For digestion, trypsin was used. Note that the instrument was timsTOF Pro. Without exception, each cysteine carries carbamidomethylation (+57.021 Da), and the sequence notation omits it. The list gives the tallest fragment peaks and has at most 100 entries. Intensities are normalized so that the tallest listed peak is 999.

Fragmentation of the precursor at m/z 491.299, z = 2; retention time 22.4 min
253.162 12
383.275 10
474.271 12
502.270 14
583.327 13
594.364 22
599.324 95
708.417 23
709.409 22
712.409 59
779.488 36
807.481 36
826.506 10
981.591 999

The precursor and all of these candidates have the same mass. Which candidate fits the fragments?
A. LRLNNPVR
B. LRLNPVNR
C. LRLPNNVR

Answer: C (LRLPNNVR). Totals of matched b and y ions: 5 for A, 5 for B and 7 for C.

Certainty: 0.99
Ion assignments: b2-NH3 at 253.162; b3 at 383.275; y4 at 502.270; b5 at 594.364; y5 at 599.324; b6 at 708.417; y6 at 712.409; a7 at 779.488; b7 at 807.481; precursor at 981.591